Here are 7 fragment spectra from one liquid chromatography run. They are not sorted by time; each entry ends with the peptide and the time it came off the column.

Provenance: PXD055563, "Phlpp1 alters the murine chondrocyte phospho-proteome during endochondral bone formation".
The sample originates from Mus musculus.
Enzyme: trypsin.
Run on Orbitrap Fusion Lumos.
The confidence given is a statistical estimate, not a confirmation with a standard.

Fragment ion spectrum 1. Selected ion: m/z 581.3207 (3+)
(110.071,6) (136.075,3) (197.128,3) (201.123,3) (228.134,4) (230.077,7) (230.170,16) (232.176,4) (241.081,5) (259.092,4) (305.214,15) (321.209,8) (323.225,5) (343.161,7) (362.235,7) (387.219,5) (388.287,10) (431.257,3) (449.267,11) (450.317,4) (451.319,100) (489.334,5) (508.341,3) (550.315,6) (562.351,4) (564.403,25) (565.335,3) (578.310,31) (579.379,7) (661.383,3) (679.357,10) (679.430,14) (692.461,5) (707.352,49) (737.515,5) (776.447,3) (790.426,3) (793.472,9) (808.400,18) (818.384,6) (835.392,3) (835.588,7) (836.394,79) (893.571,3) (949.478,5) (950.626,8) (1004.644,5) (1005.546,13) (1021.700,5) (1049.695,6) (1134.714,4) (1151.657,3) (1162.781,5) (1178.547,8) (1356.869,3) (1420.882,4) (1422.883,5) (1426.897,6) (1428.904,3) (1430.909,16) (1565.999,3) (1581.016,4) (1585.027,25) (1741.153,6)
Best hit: (tmtpro)-GSEEELNDIK(tmtpro) - 0.99
Fragment annotation:
(110.071,6)(?) (136.075,3)(?) (197.128,3)(?) (201.123,3)(?) (228.134,4)(internal LN) (230.077,7)(internal ND) (230.170,16)(?) (232.176,4)(?) (241.081,5)(internal EE-H2O) (259.092,4)(internal EE) (305.214,15)(whole tag) (321.209,8)(?) (323.225,5)(?) (343.161,7)(internal LND) (362.235,7)(b1) (387.219,5)(?) (388.287,10)(?) (431.257,3)(b2-H2O) (449.267,11)(b2) (450.317,4)(?) (451.319,100)(y1) (489.334,5)(?) (508.341,3)(?) (550.315,6)(a3) (562.351,4)(?) (564.403,25)(y2) (565.335,3)(?) (578.310,31)(b3) (579.379,7)(?) (661.383,3)(?) (679.357,10)(a4) (679.430,14)(y3) (692.461,5)(?) (707.352,49)(b4) (737.515,5)(?) (776.447,3)(y4-NH3) (790.426,3)(?) (793.472,9)(y4) (808.400,18)(a5) (818.384,6)(b5-H2O) (835.392,3)(?) (835.588,7)(?) (836.394,79)(b5) (893.571,3)(?) (949.478,5)(b6) (950.626,8)(?) (1004.644,5)(?) (1005.546,13)(?) (1021.700,5)(?) (1049.695,6)(?) (1134.714,4)(?) (1151.657,3)(?) (1162.781,5)(?) (1178.547,8)(b8) (1356.869,3)(?) (1420.882,4)(?) (1422.883,5)(?) (1426.897,6)(?) (1428.904,3)(?) (1430.909,16)(?) (1565.999,3)(?) (1581.016,4)(?) (1585.027,25)(?) (1741.153,6)(?)
Elution time: 66.0 minutes

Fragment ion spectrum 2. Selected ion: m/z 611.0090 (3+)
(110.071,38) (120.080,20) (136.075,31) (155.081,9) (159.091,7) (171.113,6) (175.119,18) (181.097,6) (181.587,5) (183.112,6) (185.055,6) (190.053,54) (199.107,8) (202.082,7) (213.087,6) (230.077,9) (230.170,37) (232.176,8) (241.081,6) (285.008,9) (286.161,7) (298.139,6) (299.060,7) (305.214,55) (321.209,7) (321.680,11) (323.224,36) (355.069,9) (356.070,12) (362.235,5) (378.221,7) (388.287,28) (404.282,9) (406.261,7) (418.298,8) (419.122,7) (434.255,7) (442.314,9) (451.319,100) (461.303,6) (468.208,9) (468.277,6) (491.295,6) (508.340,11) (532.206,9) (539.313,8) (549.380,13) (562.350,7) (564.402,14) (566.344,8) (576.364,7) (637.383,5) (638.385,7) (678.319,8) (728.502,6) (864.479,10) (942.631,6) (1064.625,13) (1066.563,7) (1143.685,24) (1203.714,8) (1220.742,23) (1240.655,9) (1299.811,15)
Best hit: (ac)-M(ox)DNLSDTLK(tmtpro)K(tmtpro) - 0.99
Fragment annotation:
(110.071,38)(?) (120.080,20)(?) (136.075,31)(?) (155.081,9)(?) (159.091,7)(?) (171.113,6)(?) (175.119,18)(?) (181.097,6)(?) (181.587,5)(?) (183.112,6)(?) (185.055,6)(?) (190.053,54)(b1) (199.107,8)(?) (202.082,7)(?) (213.087,6)(?) (230.077,9)(?) (230.170,37)(?) (232.176,8)(?) (241.081,6)(b2-CH4SO) (285.008,9)(?) (286.161,7)(?) (298.139,6)(?) (299.060,7)(?) (305.214,55)(whole tag) (321.209,7)(?) (321.680,11)(?) (323.224,36)(?) (355.069,9)(?) (356.070,12)(?) (362.235,5)(?) (378.221,7)(?) (388.287,28)(?) (404.282,9)(?) (406.261,7)(?) (418.298,8)(?) (419.122,7)(b3) (434.255,7)(?) (442.314,9)(y2++) (451.319,100)(y1) (461.303,6)(?) (468.208,9)(b4-CH4SO) (468.277,6)(?) (491.295,6)(?) (508.340,11)(?) (532.206,9)(b4) (539.313,8)(?) (549.380,13)(y4++) (562.350,7)(?) (564.402,14)(?) (566.344,8)(?) (576.364,7)(?) (637.383,5)(?) (638.385,7)(?) (678.319,8)(?) (728.502,6)(?) (864.479,10)(?) (942.631,6)(?) (1064.625,13)(?) (1066.563,7)(?) (1143.685,24)(?) (1203.714,8)(?) (1220.742,23)(?) (1240.655,9)(?) (1299.811,15)(y6)
Elution time: 71.1 minutes

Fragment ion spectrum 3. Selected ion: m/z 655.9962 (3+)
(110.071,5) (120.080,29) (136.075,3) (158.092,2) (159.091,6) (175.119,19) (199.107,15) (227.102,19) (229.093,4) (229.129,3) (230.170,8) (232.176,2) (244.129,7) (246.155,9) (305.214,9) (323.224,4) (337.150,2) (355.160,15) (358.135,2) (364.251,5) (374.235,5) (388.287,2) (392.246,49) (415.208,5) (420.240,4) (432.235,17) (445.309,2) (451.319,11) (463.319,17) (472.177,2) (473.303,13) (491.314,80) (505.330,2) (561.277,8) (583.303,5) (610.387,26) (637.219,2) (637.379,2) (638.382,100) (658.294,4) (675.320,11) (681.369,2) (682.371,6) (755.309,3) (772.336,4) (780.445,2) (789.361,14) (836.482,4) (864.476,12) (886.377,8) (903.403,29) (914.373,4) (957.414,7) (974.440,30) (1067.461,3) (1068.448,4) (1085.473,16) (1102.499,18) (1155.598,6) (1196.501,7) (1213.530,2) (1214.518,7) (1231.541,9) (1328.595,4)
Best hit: (tmtpro)-SVFPEQANNNEWAR - 0.99
Fragment annotation:
(110.071,5)(?) (120.080,29)(imm F) (136.075,3)(?) (158.092,2)(y1-NH3) (159.091,6)(imm W) (175.119,19)(y1) (199.107,15)(internal PE-CO) (227.102,19)(internal PE) (229.093,4)(internal NN) (229.129,3)(y2-NH3) (230.170,8)(?) (232.176,2)(?) (244.129,7)(?) (246.155,9)(y2) (305.214,9)(whole tag) (323.224,4)(?) (337.150,2)(internal PEQ-H2O) (355.160,15)(internal PEQ) (358.135,2)(internal NNE) (364.251,5)(a1) (374.235,5)(?) (388.287,2)(?) (392.246,49)(b1) (415.208,5)(y3-NH3) (420.240,4)(?) (432.235,17)(y3) (445.309,2)(?) (451.319,11)(?) (463.319,17)(a2) (472.177,2)(internal NNNE) (473.303,13)(b2-H2O) (491.314,80)(b2) (505.330,2)(?) (561.277,8)(y4) (583.303,5)(?) (610.387,26)(a3) (637.219,2)(?) (637.379,2)(?) (638.382,100)(b3) (658.294,4)(y5-NH3) (675.320,11)(y5) (681.369,2)(?) (682.371,6)(?) (755.309,3)(?) (772.336,4)(y6-NH3) (780.445,2)(?) (789.361,14)(y6) (836.482,4)(a5) (864.476,12)(b5) (886.377,8)(y7-NH3) (903.403,29)(y7) (914.373,4)(?) (957.414,7)(y8-NH3) (974.440,30)(y8) (1067.461,3)(?) (1068.448,4)(?) (1085.473,16)(y9-NH3) (1102.499,18)(y9) (1155.598,6)(?) (1196.501,7)(?) (1213.530,2)(y10-H2O) (1214.518,7)(y10-NH3) (1231.541,9)(y10) (1328.595,4)(y11)
Elution time: 75.0 minutes

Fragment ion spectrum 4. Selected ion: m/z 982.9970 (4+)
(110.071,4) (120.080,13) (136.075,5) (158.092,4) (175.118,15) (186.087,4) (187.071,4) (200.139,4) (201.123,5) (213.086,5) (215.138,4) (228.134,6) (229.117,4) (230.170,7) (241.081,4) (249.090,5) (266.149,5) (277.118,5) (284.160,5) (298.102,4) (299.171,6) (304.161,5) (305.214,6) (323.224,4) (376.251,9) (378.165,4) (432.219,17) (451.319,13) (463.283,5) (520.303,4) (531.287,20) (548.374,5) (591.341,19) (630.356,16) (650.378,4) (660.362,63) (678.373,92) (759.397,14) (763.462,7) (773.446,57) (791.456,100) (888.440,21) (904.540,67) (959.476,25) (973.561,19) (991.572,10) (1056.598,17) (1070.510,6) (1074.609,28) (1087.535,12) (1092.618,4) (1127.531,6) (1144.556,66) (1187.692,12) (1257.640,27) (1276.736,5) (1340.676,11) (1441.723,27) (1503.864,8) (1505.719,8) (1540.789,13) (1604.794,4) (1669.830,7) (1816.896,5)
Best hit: (tmtpro)-ASGASILSTLANLEGEETFEVTM(ox)LGQAEEVVQER - 0.99
Fragment annotation:
(110.071,4)(?) (120.080,13)(imm F) (136.075,5)(?) (158.092,4)(y1-NH3) (175.118,15)(y1) (186.087,4)(internal AN) (187.071,4)(internal EG) (200.139,4)(internal NL-CO) (201.123,5)(internal SI) (213.086,5)(?) (215.138,4)(internal TL) (228.134,6)(internal NL) (229.117,4)(internal EV) (230.170,7)(?) (241.081,4)(?) (249.090,5)(internal TM(ox)) (266.149,5)(y4++) (277.118,5)(internal FE) (284.160,5)(?) (298.102,4)(?) (299.171,6)(internal LAN) (304.161,5)(y2) (305.214,6)(whole tag) (323.224,4)(?) (376.251,9)(b1) (378.165,4)(internal ETF) (432.219,17)(y3) (451.319,13)(?) (463.283,5)(b2) (520.303,4)(b3) (531.287,20)(y4) (548.374,5)(?) (591.341,19)(b4) (630.356,16)(y5) (650.378,4)(a5) (660.362,63)(b5-H2O) (678.373,92)(b5) (759.397,14)(y6) (763.462,7)(a6) (773.446,57)(b6-H2O) (791.456,100)(b6) (888.440,21)(y7) (904.540,67)(b7) (959.476,25)(y8) (973.561,19)(b8-H2O) (991.572,10)(b8) (1056.598,17)(?) (1070.510,6)(y9-NH3) (1074.609,28)(b9-H2O) (1087.535,12)(y9) (1092.618,4)(b9) (1127.531,6)(y10-NH3) (1144.556,66)(y10) (1187.692,12)(b10-H2O) (1257.640,27)(y11) (1276.736,5)(b11) (1340.676,11)(y12-CH4SO) (1441.723,27)(y13-CH4SO) (1503.864,8)(b13) (1505.719,8)(y13) (1540.789,13)(y14-CH4SO) (1604.794,4)(y14) (1669.830,7)(y15-CH4SO) (1816.896,5)(y16-CH4SO)
Elution time: 130.6 minutes

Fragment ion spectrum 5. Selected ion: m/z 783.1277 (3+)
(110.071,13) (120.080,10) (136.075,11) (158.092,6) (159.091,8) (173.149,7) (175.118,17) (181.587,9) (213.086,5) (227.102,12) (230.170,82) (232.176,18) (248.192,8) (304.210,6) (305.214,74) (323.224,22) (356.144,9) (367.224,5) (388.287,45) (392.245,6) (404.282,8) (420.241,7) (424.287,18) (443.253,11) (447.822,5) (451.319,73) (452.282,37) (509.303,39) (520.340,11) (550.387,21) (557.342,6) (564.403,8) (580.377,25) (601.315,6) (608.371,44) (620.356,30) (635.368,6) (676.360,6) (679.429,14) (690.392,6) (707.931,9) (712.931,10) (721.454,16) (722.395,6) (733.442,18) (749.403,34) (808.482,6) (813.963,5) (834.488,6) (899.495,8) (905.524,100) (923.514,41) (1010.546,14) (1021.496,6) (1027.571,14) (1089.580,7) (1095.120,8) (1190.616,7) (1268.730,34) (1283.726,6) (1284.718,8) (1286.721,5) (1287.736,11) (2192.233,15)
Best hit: (tmtpro)-FGVLSDSK(tmtpro)PEEVK(tmtpro) - 0.99
Fragment annotation:
(110.071,13)(?) (120.080,10)(imm F) (136.075,11)(?) (158.092,6)(?) (159.091,8)(?) (173.149,7)(?) (175.118,17)(?) (181.587,9)(?) (213.086,5)(?) (227.102,12)(internal PE) (230.170,82)(?) (232.176,18)(?) (248.192,8)(?) (304.210,6)(?) (305.214,74)(whole tag) (323.224,22)(?) (356.144,9)(internal PEE) (367.224,5)(?) (388.287,45)(?) (392.245,6)(?) (404.282,8)(?) (420.241,7)(?) (424.287,18)(a1) (443.253,11)(?) (447.822,5)(?) (451.319,73)(y1) (452.282,37)(b1) (509.303,39)(b2) (520.340,11)(internal SK(tmtpro)) (550.387,21)(y2) (557.342,6)(?) (564.403,8)(?) (580.377,25)(a3) (601.315,6)(?) (608.371,44)(b3) (620.356,30)(?) (635.368,6)(internal DSK(tmtpro)) (676.360,6)(?) (679.429,14)(y3) (690.392,6)(?) (707.931,9)(?) (712.931,10)(y7++) (721.454,16)(b4) (722.395,6)(internal SDSK(tmtpro)) (733.442,18)(?) (749.403,34)(?) (808.482,6)(b5) (813.963,5)(y9++) (834.488,6)(?) (899.495,8)(b11++) (905.524,100)(y5) (923.514,41)(b6) (1010.546,14)(b7) (1021.496,6)(?) (1027.571,14)(?) (1089.580,7)(?) (1095.120,8)(?) (1190.616,7)(?) (1268.730,34)(?) (1283.726,6)(?) (1284.718,8)(?) (1286.721,5)(?) (1287.736,11)(?) (2192.233,15)(?)
Elution time: 82.8 minutes

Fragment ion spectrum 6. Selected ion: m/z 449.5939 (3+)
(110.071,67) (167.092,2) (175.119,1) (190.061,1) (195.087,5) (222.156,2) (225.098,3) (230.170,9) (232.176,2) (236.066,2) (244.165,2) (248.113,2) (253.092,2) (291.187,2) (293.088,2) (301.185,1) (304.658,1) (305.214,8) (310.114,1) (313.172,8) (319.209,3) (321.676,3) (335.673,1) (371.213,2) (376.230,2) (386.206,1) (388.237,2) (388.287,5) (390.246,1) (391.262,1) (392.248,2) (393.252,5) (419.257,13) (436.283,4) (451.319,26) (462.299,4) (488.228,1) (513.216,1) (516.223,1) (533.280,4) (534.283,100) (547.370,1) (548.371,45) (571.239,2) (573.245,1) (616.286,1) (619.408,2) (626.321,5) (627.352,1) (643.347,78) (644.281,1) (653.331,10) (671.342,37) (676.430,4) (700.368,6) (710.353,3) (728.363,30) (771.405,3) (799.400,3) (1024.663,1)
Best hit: (tmtpro)-NDHGAPK(tmtpro) - 0.99
Fragment annotation:
(110.071,67)(imm H) (167.092,2)(internal HG-CO) (175.119,1)(?) (190.061,1)(?) (195.087,5)(internal HG) (222.156,2)(?) (225.098,3)(internal DH-CO) (230.170,9)(?) (232.176,2)(?) (236.066,2)(?) (244.165,2)(?) (248.113,2)(?) (253.092,2)(internal DH) (291.187,2)(?) (293.088,2)(?) (301.185,1)(?) (304.658,1)(?) (305.214,8)(whole tag) (310.114,1)(internal DHG) (313.172,8)(?) (319.209,3)(?) (321.676,3)(?) (335.673,1)(?) (371.213,2)(?) (376.230,2)(?) (386.206,1)(?) (388.237,2)(?) (388.287,5)(?) (390.246,1)(?) (391.262,1)(a1) (392.248,2)(?) (393.252,5)(?) (419.257,13)(b1) (436.283,4)(?) (451.319,26)(y1) (462.299,4)(?) (488.228,1)(?) (513.216,1)(?) (516.223,1)(?) (533.280,4)(?) (534.283,100)(b2) (547.370,1)(?) (548.371,45)(y2) (571.239,2)(?) (573.245,1)(?) (616.286,1)(?) (619.408,2)(y3) (626.321,5)(?) (627.352,1)(?) (643.347,78)(a3) (644.281,1)(?) (653.331,10)(b3-H2O) (671.342,37)(b3) (676.430,4)(y4) (700.368,6)(a4) (710.353,3)(b4-H2O) (728.363,30)(b4) (771.405,3)(a5) (799.400,3)(b5) (1024.663,1)(?)
Elution time: 25.7 minutes

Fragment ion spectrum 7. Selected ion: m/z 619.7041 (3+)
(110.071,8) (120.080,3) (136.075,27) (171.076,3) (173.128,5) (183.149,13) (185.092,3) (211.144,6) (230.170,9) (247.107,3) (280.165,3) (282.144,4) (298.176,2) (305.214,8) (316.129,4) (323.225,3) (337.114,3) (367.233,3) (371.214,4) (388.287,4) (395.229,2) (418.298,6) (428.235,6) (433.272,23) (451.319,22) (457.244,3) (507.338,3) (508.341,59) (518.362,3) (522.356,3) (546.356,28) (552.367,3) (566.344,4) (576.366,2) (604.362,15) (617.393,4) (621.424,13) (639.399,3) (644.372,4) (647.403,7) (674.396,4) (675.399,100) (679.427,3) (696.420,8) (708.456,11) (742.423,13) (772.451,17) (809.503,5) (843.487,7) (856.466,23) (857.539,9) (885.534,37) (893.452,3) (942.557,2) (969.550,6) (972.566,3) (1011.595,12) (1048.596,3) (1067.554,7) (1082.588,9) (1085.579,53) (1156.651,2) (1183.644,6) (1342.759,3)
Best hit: (tmtpro)-QLEPIYTSLGK(tmtpro) - 0.99
Fragment annotation:
(110.071,8)(?) (120.080,3)(?) (136.075,27)(imm Y) (171.076,3)(?) (173.128,5)(?) (183.149,13)(internal PI-CO) (185.092,3)(?) (211.144,6)(internal PI) (230.170,9)(?) (247.107,3)(?) (280.165,3)(?) (282.144,4)(?) (298.176,2)(?) (305.214,8)(whole tag) (316.129,4)(?) (323.225,3)(?) (337.114,3)(?) (367.233,3)(?) (371.214,4)(?) (388.287,4)(?) (395.229,2)(?) (418.298,6)(?) (428.235,6)(?) (433.272,23)(b1) (451.319,22)(y1) (457.244,3)(?) (507.338,3)(?) (508.341,59)(y2) (518.362,3)(a2) (522.356,3)(?) (546.356,28)(b2) (552.367,3)(?) (566.344,4)(?) (576.366,2)(?) (604.362,15)(?) (617.393,4)(?) (621.424,13)(y3) (639.399,3)(?) (644.372,4)(?) (647.403,7)(a3) (674.396,4)(?) (675.399,100)(b3) (679.427,3)(?) (696.420,8)(?) (708.456,11)(y4) (742.423,13)(?) (772.451,17)(b4) (809.503,5)(y5) (843.487,7)(?) (856.466,23)(?) (857.539,9)(a5) (885.534,37)(b5) (893.452,3)(?) (942.557,2)(?) (969.550,6)(?) (972.566,3)(y6) (1011.595,12)(?) (1048.596,3)(b6) (1067.554,7)(?) (1082.588,9)(?) (1085.579,53)(?) (1156.651,2)(?) (1183.644,6)(?) (1342.759,3)(?)
Elution time: 92.7 minutes